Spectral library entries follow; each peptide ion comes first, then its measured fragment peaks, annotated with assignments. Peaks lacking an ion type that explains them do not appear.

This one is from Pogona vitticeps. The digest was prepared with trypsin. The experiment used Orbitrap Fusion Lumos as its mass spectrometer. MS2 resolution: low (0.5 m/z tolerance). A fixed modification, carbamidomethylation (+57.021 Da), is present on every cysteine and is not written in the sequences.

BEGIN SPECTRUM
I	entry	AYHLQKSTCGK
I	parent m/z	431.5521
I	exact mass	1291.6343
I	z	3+
	207.20:31.5% (a2)
	353.48:41.2% (y9+++)
	354.16:15.7% (b3-H2O)
	364.25:23.4% (y3)
	372.23:30.3% (b3)
	461.44:28.3% (y8++)
	465.41:37.2% (b8++)
	485.22:18.2% (b4)
	529.97:100.0% (y9++)
	552.29:51.6% (y5)
	611.45:23.1% (y10++)
	613.43:12.3% (b5)
	680.37:30.5% (y6)
	808.39:20.7% (y7)
	921.51:21.4% (y8)
END SPECTRUM
Certainty: 99%

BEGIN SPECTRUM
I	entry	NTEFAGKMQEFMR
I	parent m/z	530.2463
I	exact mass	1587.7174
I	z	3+
	198.22:5.4% (b2-H2O)
	216.27:18.7% (b2)
	345.33:7.3% (b3)
	453.38:12.2% (y3)
	474.32:5.6% (b4-H2O)
	485.45:13.0% (y7++)
	504.48:8.2% (b9++)
	513.74:39.0% (y8++)
	524.60:27.7% (precursor-H2O+++)
	535.34:4.7% (a5)
	549.67:69.2% (y9++)
	582.33:18.3% (y4)
	623.05:100.0% (y10++)
	678.57:38.7% (y11-H2O++)
	687.59:55.4% (y11++)
	693.36:6.1% (y5-NH3)
	710.40:33.3% (y5)
	841.40:61.5% (y6)
	969.48:6.4% (y7)
	1026.51:28.2% (y8)
	1097.53:15.4% (y9)
END SPECTRUM
Certainty: 99%